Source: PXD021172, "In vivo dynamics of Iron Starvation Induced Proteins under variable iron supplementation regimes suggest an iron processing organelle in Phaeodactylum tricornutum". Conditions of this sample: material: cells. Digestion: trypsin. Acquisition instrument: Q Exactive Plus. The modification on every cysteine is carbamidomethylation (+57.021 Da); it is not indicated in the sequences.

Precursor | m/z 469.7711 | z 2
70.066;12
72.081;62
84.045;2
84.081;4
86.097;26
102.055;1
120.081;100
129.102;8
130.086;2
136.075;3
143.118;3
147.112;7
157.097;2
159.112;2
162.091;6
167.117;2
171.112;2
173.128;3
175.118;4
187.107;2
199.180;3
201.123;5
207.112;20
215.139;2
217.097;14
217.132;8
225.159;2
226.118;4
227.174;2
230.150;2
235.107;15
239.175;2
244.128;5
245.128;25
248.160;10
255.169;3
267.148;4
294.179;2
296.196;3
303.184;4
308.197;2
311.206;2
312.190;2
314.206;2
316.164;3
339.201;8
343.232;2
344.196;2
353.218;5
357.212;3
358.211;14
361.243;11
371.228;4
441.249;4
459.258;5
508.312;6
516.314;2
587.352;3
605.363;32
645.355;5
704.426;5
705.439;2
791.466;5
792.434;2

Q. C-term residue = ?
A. Lysine (K)

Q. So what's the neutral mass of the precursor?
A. 937.528 Da, calculated as (m/z − 1.00728) × 2.

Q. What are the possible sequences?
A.
#1 FSVPFLTK [99%]

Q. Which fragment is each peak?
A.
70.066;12 immonium P
72.081;62 immonium V
84.045;2 none
84.081;4 immonium K-17
86.097;26 immonium L/I
102.055;1 none
120.081;100 immonium F
129.102;8 y1-18
130.086;2 y1-17
136.075;3 none
143.118;3 none
147.112;7 y1
157.097;2 none
159.112;2 internal-SV-28
162.091;6 none
167.117;2 none
171.112;2 none
173.128;3 none
175.118;4 none
187.107;2 internal-SV
199.180;3 none
201.123;5 none
207.112;20 a2
215.139;2 internal-LT
217.097;14 b2-18
217.132;8 internal-PF-28
225.159;2 none
226.118;4 none
227.174;2 none
230.150;2 y2-18
235.107;15 b2
239.175;2 none
244.128;5 none
245.128;25 internal-PF
248.160;10 y2
255.169;3 none
267.148;4 none
294.179;2 y5-18^2+
296.196;3 none
303.184;4 y5^2+
308.197;2 none
311.206;2 none
312.190;2 none
314.206;2 none
316.164;3 b3-18
339.201;8 none
343.232;2 y3-18
344.196;2 internal-VPF
353.218;5 none
357.212;3 none
358.211;14 internal-PFL
361.243;11 y3
371.228;4 none
441.249;4 none
459.258;5 internal-PFLT
508.312;6 y4
516.314;2 none
587.352;3 y5-18
605.363;32 y5
645.355;5 none
704.426;5 y6
705.439;2 none
791.466;5 y7
792.434;2 b7

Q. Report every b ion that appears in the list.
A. b2 and b7.

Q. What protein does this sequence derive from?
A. Tryptophan-rich sensory protein (PTTT1_LOCUS35240, A0A8J9TS82), residues 101 to 108.

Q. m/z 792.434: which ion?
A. m/z: 792.434 | Ion: b7 | Description: the first 7 residues (FSVPFLT), charge 1+

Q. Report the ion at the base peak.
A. Ion immonium F is the peak at m/z 120.081: the immonium ion of phenylalanine.